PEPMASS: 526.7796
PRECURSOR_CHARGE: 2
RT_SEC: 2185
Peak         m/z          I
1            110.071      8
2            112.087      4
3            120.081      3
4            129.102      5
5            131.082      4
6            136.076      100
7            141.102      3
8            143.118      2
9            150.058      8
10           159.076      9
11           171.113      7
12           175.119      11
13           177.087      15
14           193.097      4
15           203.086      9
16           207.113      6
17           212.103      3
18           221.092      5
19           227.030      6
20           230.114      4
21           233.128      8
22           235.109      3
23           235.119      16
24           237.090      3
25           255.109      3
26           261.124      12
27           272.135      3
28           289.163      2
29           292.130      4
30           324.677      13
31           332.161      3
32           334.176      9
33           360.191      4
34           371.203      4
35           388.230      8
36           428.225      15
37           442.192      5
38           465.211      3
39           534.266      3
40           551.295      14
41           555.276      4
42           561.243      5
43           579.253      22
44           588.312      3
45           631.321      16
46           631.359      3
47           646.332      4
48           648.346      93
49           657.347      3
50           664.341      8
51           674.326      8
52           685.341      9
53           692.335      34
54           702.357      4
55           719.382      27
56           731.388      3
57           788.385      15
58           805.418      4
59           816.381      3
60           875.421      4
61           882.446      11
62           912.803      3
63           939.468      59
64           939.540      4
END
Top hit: IGYAPYVNR, 0.99
Modified residues: none; Cleavages seen: 8 of 8; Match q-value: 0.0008; Measured neutral mass: 1051.545 Da
Peak annotations: R-NH3 immonium 112.087; Y immonium 136.076; a2 143.118; b2 171.113; y1 175.119; internal GY-CO 193.097; internal YA-CO 207.113; internal GY 221.092; internal PY-CO 233.128; internal YA 235.109; internal PY 261.124; y2-NH3 272.135; y2 289.163; internal GYA 292.130; y5++ 324.677; internal YAP 332.161; b3 334.176; y6++ 360.191; y3-NH3 371.203; y3 388.230; y4-NH3 534.266; y4 551.295; y5-NH3 631.321; y5 648.346; y6-NH3 702.357; y6 719.382; y7 882.446; y8 939.468

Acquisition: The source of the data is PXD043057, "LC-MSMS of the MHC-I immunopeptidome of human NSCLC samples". The sample derives from Homo sapiens. Data were acquired on peptides that had not been treated with a protease. MS used: orbitrap.